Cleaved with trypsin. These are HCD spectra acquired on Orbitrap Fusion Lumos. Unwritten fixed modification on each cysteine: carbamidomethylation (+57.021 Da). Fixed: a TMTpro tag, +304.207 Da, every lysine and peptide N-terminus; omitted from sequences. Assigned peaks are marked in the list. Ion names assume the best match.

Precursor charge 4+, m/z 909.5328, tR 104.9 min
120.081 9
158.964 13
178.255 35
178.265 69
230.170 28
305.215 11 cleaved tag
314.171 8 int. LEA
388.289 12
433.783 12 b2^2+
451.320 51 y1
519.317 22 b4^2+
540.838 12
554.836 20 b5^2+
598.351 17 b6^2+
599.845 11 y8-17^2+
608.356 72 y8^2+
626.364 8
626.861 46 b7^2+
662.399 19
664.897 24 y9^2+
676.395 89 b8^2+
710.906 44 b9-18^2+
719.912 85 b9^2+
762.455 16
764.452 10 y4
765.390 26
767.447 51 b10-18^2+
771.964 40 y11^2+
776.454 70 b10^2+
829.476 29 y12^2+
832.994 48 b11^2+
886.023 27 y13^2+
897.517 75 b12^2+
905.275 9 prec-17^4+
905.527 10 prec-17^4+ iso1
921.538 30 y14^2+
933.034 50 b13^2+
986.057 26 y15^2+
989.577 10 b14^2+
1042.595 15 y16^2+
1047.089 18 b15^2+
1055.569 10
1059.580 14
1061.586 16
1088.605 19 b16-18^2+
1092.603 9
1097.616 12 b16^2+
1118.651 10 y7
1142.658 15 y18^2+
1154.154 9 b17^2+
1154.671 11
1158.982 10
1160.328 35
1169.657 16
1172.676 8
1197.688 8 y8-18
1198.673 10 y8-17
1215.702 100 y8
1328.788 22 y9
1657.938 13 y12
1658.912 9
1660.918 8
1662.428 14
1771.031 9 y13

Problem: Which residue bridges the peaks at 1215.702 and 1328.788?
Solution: Peak-to-peak difference 113.086; matches leucine or isoleucine (L/I), residue mass 113.084.

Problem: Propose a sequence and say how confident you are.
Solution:
* KEGNASGVSLLEALDTILPPTRPTDK 99%

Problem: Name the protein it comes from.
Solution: Elongation factor 1-alpha 2 (Eef1a2, P62631), residues 219 to 244.

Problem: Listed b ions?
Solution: b2, b4, b5, b6, b7, b8, b9, b10, b11, b12, b13, b14, b15, b16 and b17.

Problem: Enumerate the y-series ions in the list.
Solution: y1, y4, y7, y8, y9, y11, y12, y13, y14, y15, y16 and y18.